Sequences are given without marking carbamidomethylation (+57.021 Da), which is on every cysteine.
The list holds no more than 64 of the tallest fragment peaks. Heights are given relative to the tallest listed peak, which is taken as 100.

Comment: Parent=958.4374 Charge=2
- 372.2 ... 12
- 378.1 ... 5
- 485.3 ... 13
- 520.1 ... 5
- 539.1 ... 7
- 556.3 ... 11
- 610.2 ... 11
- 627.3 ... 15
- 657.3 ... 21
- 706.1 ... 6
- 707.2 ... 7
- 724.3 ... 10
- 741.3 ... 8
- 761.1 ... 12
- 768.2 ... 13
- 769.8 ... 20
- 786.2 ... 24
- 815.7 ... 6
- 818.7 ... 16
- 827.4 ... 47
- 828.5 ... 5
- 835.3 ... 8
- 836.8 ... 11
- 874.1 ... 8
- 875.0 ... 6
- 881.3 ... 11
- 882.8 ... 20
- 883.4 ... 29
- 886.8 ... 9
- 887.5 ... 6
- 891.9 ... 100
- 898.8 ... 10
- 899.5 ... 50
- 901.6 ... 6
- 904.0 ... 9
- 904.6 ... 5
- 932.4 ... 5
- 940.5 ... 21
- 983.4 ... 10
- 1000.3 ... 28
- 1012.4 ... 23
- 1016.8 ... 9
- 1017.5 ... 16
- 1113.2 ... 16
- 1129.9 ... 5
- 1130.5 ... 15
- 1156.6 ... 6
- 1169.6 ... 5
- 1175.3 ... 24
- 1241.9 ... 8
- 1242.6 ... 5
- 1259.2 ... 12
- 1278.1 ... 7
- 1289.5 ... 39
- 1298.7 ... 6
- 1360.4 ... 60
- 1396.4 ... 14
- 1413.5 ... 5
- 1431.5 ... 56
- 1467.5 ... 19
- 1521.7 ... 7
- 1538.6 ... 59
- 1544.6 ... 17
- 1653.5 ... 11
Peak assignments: 372.2 is b3; 378.1 is y3; 485.3 is b4; 520.1 is y5; 539.1 is b5-NH3; 556.3 is b5; 610.2 is b6-NH3; 627.3 is b6; 657.3 is y6; 707.2 is y13-H2O 2+; 724.3 is b7-NH3; 741.3 is b7; 768.2 is y7-H2O; 769.8 is b14 2+; 786.2 is y7; 827.4 is b15 2+; 836.8 is y15 2+; 881.3 is y8-H2O; 887.5 is b8-NH3; 891.9 is b16 2+; 899.5 is y8; 901.6 is y16 2+; 1000.3 is b9-NH3; 1012.4 is y9; 1017.5 is b9; 1130.5 is b10; 1175.3 is y10; 1242.6 is b11-NH3; 1289.5 is y11; 1360.4 is y12; 1396.4 is b12; 1413.5 is y13-H2O; 1431.5 is y13; 1467.5 is b13; 1521.7 is b14-NH3; 1538.6 is b14; 1544.6 is y14; 1653.5 is b15
Top hit: NEQLAANYLLEHAADED
Certainty: 0.99
Other possibilities: -
Formula: C81H122N22O32 | Matched intensity: 76% | Bonds covered: 16 of 16 | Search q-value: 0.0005 | Protein's organism: Oryza sativa | Neutral mass: 1914.860 Da

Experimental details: The sample analysed here came from Oryza sativa. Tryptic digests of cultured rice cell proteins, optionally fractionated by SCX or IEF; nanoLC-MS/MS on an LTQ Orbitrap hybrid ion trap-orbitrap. Conditions of this sample: material: undifferentiated cultured cells; extract: tryptic digest; fraction: SCX fraction 2. The proteins underwent trypsin digestion. Recorded on LTQ Orbitrap. Low-resolution MS/MS; allow 0.5 m/z on fragment masses.